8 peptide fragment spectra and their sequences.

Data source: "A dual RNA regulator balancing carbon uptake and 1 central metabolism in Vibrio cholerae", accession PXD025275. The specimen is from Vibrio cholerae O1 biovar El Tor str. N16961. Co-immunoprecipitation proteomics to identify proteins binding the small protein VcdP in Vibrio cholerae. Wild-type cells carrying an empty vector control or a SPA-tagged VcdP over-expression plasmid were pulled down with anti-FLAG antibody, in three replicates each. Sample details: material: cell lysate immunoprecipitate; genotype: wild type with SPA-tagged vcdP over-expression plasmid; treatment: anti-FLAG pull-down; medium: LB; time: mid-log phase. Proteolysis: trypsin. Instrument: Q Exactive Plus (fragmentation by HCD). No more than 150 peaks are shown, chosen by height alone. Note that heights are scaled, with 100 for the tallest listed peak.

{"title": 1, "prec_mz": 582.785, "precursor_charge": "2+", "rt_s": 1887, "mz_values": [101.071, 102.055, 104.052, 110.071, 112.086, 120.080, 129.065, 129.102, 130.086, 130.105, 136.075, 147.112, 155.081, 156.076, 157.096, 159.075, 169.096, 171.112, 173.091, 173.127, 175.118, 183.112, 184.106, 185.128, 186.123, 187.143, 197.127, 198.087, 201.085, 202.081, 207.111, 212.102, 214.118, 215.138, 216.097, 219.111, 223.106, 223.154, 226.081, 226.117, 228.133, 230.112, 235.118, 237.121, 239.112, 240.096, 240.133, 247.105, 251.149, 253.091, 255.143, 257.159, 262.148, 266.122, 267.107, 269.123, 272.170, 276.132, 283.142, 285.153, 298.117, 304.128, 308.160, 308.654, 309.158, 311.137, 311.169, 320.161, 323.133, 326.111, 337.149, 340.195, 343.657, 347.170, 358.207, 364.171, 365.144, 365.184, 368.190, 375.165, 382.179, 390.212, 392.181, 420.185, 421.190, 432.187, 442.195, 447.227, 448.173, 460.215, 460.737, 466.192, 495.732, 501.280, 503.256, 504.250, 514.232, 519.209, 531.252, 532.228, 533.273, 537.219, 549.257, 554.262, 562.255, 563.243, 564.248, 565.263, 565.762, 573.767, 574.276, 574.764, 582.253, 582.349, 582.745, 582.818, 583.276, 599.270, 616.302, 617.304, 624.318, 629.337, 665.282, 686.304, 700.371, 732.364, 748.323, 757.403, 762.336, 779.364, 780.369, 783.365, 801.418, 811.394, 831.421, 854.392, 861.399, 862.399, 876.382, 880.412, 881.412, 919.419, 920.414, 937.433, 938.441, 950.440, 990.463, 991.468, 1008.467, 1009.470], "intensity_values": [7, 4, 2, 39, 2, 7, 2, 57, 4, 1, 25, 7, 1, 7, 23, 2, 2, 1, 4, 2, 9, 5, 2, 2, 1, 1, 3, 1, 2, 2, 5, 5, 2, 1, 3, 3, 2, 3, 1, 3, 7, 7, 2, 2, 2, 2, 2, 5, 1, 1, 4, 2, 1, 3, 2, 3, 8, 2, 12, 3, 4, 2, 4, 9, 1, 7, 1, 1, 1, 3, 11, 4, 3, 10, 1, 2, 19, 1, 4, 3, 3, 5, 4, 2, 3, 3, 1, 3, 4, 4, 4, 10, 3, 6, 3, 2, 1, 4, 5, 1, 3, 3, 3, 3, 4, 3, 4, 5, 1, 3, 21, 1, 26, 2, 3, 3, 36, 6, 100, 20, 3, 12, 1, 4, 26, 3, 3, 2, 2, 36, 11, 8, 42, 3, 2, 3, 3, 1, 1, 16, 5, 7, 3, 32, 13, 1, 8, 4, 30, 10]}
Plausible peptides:
- GVAGTYPENTR | 0.99
Fragment ions: 101.071 (internal-AG-28); 102.055 (Imm-E); 112.086 (Imm-R-17); 129.065 (internal-AG); 129.102 (a2); 130.105 (a2 iso1); 136.075 (Imm-Y); 157.096 (b2); 159.075 (internal-GT); 171.112 (internal-VA); 175.118 (y1); 198.087 (internal-NT-18); 212.102 (internal-AGT-18); 216.097 (internal-NT); 228.133 (b3); 230.112 (internal-AGT); 257.159 (a4); 285.153 (b4); 308.654 (y5^2+); 309.158 (y5^2+ iso1); 368.190 (b5-18); 390.212 (y3); 442.195 (internal-PENT); 460.215 (y8-18^2+); 495.732 (y9-18^2+); 531.252 (b6-18); 574.276 (p-17^2+); 599.270 (y5-17); 616.302 (y5); 617.304 (y5 iso1); 762.336 (y6-17); 779.364 (y6); 780.369 (y6 iso1); 880.412 (y7); 881.412 (y7 iso1); 919.419 (y8-18); 920.414 (y8-18 iso1); 937.433 (y8); 938.441 (y8 iso1); 1008.467 (y9); 1009.470 (y9 iso1)

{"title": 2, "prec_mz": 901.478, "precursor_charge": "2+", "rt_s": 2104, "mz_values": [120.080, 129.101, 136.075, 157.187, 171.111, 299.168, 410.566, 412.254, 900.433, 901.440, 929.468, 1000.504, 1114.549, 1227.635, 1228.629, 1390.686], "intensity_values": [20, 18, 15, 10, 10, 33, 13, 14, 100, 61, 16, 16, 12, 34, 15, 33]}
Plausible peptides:
- AVQLYLNAAAQAINEGR | 0.90
Fragment ions: 136.075 (Imm-Y); 171.111 (b2); 299.168 (b3); 412.254 (b4); 929.468 (y9); 1000.504 (y10); 1114.549 (y11); 1227.635 (y12); 1228.629 (y12 iso1); 1390.686 (y13)

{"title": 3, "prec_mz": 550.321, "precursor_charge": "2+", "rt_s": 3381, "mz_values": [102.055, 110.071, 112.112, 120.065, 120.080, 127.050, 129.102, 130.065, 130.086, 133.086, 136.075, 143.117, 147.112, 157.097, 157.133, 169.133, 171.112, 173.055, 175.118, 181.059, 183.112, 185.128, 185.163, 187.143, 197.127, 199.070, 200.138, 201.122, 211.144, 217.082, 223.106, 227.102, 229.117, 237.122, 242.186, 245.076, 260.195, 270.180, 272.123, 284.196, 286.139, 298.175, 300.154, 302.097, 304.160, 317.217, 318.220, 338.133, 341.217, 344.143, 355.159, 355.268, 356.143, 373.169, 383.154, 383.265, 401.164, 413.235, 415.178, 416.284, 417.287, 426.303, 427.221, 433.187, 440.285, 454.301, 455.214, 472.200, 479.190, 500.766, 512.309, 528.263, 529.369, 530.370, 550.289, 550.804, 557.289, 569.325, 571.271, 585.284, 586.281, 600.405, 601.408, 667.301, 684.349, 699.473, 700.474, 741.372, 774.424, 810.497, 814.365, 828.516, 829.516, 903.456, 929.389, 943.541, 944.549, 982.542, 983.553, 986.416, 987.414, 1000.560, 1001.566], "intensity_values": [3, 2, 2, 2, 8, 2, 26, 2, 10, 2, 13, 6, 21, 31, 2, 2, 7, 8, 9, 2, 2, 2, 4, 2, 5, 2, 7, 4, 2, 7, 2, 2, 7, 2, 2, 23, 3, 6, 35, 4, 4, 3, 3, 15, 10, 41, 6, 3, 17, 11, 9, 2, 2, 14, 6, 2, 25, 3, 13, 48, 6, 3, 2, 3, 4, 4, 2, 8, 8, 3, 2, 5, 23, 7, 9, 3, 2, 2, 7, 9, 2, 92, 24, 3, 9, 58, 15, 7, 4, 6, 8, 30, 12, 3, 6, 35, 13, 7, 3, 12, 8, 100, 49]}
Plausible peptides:
- VGDEVAIVGIK | 0.99
Fragment ions: 102.055 (Imm-E); 129.102 (a2); 130.086 (y1-17); 143.117 (internal-VA-28); 147.112 (y1); 157.097 (b2); 157.133 (internal-AI-28); 171.112 (internal-VA); 173.055 (internal-GD); 185.128 (internal-AI); 201.122 (internal-EV-28); 217.082 (internal-DE-28); 229.117 (internal-EV); 242.186 (y2-18); 245.076 (internal-DE); 260.195 (y2); 270.180 (internal-IVG); 272.123 (b3); 284.196 (internal-VAI); 300.154 (internal-EVA); 302.097 (internal-GDE); 317.217 (y3); 318.220 (y3 iso1); 341.217 (internal-AIVG); 344.143 (internal-DEV); 373.169 (a4); 383.154 (b4-18); 383.265 (internal-VAIV); 401.164 (b4); 413.235 (internal-EVAI); 415.178 (internal-DEVA); 416.284 (y4); 417.287 (y4 iso1); 529.369 (y5); 530.370 (y5 iso1); 571.271 (b6); 600.405 (y6); 601.408 (y6 iso1); 684.349 (b7); 699.473 (y7); 700.474 (y7 iso1); 810.497 (y8-18); 828.516 (y8); 829.516 (y8 iso1); 943.541 (y9); 944.549 (y9 iso1); 1000.560 (y10); 1001.566 (y10 iso1)

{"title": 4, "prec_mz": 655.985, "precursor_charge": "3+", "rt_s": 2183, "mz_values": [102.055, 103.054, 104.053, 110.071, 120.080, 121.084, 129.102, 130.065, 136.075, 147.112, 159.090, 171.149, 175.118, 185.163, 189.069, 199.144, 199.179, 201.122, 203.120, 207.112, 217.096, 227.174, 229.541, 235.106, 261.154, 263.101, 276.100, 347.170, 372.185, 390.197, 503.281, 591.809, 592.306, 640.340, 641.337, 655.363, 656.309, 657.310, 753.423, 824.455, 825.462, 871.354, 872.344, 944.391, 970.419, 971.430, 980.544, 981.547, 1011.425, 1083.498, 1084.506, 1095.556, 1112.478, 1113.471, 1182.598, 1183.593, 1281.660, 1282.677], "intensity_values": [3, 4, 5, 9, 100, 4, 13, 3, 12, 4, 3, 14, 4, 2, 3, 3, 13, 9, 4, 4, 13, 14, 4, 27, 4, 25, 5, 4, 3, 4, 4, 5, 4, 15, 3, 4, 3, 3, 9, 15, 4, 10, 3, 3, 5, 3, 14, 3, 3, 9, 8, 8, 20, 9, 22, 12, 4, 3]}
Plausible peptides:
- FDFSGMVSDGVALHIENK | 0.99
Fragment ions: 102.055 (Imm-E); 104.053 (Imm-M); 110.071 (Imm-H); 120.080 (Imm-F); 121.084 (Imm-F iso1); 129.102 (y1-18); 147.112 (y1); 189.069 (internal-GM); 235.106 (a2); 261.154 (y2); 263.101 (b2); 276.100 (internal-SGM); 372.185 (y3-18); 390.197 (y3); 503.281 (y4); 591.809 (y11^2+); 592.306 (y11^2+ iso1); 640.340 (y5); 753.423 (y6); 824.455 (y7); 825.462 (y7 iso1); 871.354 (b8); 980.544 (y9); 981.547 (y9 iso1); 1095.556 (y10); 1182.598 (y11); 1183.593 (y11 iso1); 1281.660 (y12)

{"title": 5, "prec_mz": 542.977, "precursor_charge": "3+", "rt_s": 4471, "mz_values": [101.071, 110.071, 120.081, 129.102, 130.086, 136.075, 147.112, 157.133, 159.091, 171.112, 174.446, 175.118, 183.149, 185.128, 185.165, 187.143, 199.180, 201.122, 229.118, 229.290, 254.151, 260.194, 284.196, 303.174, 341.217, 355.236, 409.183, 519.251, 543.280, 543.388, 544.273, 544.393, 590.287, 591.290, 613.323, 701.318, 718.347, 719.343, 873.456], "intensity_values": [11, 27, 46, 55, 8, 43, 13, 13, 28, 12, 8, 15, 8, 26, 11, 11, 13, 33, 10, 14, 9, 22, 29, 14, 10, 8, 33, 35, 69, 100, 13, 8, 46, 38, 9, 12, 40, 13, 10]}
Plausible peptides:
- IALLNLSALQASEQR | 0.90
Fragment ions: 101.071 (Imm-Q); 157.133 (a2); 175.118 (y1); 185.128 (b2); 303.174 (y2); 341.217 (internal-LLN); 519.251 (y4); 590.287 (y5); 701.318 (y6-17); 718.347 (y6)

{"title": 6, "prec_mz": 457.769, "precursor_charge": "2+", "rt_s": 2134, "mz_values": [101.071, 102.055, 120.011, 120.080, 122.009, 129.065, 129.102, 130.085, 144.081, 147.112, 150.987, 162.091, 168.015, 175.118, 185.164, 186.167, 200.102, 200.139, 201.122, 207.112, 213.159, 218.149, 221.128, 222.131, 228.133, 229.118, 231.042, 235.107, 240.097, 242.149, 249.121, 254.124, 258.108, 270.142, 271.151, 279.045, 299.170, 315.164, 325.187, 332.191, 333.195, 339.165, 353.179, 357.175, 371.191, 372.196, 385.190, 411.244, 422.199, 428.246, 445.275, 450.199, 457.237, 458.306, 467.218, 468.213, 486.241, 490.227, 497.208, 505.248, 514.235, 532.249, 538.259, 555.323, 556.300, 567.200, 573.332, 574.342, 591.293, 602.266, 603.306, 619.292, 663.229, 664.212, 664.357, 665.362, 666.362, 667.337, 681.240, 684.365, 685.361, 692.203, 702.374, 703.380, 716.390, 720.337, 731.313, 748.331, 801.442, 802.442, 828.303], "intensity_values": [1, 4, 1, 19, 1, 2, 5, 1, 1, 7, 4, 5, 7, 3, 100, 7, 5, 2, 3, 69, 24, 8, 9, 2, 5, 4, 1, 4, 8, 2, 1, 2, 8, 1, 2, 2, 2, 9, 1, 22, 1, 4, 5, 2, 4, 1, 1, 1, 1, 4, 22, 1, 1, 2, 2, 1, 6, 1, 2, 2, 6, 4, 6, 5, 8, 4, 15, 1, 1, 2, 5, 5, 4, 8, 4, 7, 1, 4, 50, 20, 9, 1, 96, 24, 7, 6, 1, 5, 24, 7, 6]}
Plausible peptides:
- LVEQLNAK | 0.99
Fragment ions: 101.071 (Imm-Q); 102.055 (Imm-E); 129.102 (y1-18); 130.085 (y1-17); 147.112 (y1); 185.164 (a2); 186.167 (a2 iso1); 200.139 (y2-18); 201.122 (y2-17); 213.159 (b2); 218.149 (y2); 228.133 (internal-LN); 229.118 (internal-VE); 240.097 (internal-EQ-18); 242.149 (internal-QL); 258.108 (internal-EQ); 299.170 (internal-LNA); 315.164 (y3-17); 332.191 (y3); 333.195 (y3 iso1); 339.165 (internal-VEQ-18); 353.179 (internal-EQL-18); 357.175 (internal-VEQ); 371.191 (internal-EQL); 372.196 (internal-EQL iso1); 428.246 (y4-17); 445.275 (y4); 573.332 (y5); 684.365 (y6-18); 702.374 (y6); 703.380 (y6 iso1); 801.442 (y7); 802.442 (y7 iso1)

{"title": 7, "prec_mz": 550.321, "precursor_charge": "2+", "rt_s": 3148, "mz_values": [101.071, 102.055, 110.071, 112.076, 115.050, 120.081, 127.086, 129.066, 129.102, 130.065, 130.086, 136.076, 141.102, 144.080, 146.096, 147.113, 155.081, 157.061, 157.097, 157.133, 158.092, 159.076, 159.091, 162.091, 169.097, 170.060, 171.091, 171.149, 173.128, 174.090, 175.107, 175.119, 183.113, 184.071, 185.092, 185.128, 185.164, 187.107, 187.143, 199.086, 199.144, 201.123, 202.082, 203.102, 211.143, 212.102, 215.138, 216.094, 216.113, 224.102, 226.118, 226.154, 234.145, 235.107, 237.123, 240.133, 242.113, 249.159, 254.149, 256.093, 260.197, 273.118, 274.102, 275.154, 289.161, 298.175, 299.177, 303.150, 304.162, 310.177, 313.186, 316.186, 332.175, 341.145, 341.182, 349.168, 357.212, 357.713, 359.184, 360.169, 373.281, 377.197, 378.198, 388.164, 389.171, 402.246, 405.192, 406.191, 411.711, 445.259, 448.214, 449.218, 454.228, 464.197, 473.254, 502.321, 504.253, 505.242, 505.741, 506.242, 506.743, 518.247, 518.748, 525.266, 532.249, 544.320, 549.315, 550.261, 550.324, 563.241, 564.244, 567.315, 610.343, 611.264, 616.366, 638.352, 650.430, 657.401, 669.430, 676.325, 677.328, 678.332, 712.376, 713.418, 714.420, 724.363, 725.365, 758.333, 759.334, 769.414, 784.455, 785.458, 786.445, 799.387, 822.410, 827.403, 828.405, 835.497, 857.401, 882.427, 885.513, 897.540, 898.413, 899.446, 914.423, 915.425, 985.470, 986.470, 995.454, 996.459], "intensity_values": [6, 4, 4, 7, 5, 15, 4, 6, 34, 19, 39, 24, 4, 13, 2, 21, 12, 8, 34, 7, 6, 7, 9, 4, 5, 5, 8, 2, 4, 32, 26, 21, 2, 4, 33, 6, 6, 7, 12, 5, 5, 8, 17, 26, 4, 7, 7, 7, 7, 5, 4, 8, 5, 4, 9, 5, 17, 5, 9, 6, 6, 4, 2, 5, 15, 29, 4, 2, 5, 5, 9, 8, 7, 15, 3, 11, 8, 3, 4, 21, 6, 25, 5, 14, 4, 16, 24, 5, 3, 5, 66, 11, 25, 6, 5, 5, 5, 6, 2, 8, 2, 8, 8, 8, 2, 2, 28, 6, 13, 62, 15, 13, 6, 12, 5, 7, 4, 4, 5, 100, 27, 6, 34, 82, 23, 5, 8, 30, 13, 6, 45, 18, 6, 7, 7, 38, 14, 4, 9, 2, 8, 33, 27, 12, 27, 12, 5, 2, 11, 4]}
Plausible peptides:
- TTLAPNELIK | 0.99
Fragment ions: 102.055 (Imm-E); 129.102 (y1-18); 130.086 (y1-17); 147.113 (y1); 175.107 (a2); 185.092 (b2-18); 203.102 (b2); 260.197 (y2); 298.175 (b3-18); 299.177 (b3-18 iso1); 316.186 (b3); 341.145 (internal-PNE); 357.212 (y6^2+); 357.713 (y6^2+ iso1); 373.281 (y3); 454.228 (internal-PNEL); 502.321 (y4); 550.324 (p^2+); 567.315 (internal-PNELI); 616.366 (y5); 713.418 (y6); 714.420 (y6 iso1); 784.455 (y7); 785.458 (y7 iso1); 897.540 (y8)

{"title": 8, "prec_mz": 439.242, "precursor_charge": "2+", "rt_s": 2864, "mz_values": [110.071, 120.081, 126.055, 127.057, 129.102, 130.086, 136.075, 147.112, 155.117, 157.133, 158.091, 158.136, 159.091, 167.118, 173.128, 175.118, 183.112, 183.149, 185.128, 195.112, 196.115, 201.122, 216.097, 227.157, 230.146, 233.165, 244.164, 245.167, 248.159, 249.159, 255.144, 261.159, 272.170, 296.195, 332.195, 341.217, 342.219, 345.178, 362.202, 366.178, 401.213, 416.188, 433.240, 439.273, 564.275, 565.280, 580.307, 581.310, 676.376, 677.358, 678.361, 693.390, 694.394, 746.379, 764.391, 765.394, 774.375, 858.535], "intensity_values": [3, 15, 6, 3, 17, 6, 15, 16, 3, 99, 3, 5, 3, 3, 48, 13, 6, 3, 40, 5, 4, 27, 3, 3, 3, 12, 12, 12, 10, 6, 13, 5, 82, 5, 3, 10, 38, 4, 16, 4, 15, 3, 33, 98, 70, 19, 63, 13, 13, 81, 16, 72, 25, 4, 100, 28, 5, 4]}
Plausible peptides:
- LSLYEPR | 0.99
Fragment ions: 136.075 (Imm-Y); 158.091 (y1-17); 173.128 (a2); 175.118 (y1); 183.112 (b2-18); 201.122 (b2); 255.144 (y2-17); 272.170 (y2); 296.195 (b3-18); 401.213 (y3); 564.275 (y4); 565.280 (y4 iso1); 677.358 (y5); 678.361 (y5 iso1); 746.379 (y6-18); 764.391 (y6); 765.394 (y6 iso1)